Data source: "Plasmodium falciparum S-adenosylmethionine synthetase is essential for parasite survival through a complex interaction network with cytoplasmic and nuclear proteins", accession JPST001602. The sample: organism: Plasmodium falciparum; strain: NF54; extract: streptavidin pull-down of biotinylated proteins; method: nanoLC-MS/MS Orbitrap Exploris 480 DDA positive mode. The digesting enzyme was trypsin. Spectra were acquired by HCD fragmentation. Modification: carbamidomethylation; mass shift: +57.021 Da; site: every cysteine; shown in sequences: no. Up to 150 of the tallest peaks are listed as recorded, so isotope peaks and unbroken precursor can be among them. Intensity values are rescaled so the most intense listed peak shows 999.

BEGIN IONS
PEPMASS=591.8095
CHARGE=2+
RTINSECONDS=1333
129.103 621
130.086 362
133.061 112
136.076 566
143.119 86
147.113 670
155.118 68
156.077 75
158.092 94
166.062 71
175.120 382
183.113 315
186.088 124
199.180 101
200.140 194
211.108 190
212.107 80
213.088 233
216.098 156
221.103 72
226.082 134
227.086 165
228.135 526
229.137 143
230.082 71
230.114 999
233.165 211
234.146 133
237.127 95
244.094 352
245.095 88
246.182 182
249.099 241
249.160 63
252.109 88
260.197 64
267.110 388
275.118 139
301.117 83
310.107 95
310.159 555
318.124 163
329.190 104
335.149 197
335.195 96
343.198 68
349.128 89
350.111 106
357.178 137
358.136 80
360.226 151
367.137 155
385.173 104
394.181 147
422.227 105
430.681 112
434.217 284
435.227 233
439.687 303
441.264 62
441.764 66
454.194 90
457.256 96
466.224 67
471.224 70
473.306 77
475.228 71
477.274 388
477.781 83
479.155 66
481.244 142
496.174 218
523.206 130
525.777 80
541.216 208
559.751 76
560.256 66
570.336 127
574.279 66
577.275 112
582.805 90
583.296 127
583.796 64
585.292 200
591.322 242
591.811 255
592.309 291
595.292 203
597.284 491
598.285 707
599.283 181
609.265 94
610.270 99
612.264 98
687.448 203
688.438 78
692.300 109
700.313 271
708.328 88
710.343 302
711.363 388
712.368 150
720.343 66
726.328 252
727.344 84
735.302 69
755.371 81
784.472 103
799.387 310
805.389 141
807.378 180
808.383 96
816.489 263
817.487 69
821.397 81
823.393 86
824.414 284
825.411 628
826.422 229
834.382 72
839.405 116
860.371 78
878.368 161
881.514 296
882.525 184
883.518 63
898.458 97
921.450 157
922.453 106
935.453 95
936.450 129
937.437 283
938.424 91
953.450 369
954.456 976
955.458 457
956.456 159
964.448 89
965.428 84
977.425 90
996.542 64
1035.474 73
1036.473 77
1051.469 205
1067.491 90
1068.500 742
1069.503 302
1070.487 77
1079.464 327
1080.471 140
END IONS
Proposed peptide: DNHELTINVK 0.99
PTMs: none; Theoretical neutral mass: 1181.6041 Da; Error: +0.3 ppm; Backbone bonds with an ion: 8 of 9; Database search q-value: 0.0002; Measured neutral mass: 1181.604 Da
Ions assigned: y1-H2O at 129.103, y1-NH3 at 130.086, y1 at 147.113, b2 at 230.082, y2 at 246.182, y3-NH3 at 343.198, b3-H2O at 349.128, b3-NH3 at 350.111, y3 at 360.226, b3 at 367.137, y4 at 473.306, y8^2 at 477.274, y8^2 iso1 at 477.781, b4-NH3 at 479.155, b4 at 496.174, y9-NH3^2 at 525.777, precursor-H2O^2 at 582.805, precursor-NH3^2 at 583.296, precursor-NH3^2 iso1 at 583.796, precursor^2 at 591.811, precursor^2 iso1 at 592.309, b5 at 609.265, y6 at 687.448, b6-H2O at 692.300, b7-H2O at 805.389, y7 at 816.489, y7 iso1 at 817.487, b7 at 823.393, b8 at 937.437
Further peaks fit a co-eluting peptide: INENLYVCR, charge 2, m/z 590.79; its peaks: y1 at 175.120, b2 at 228.135, y2 at 335.149, b3 at 357.178, y3 at 434.217, b4 at 471.224, y4 at 597.284, y6 at 824.414, y7 at 953.450, y8 at 1067.491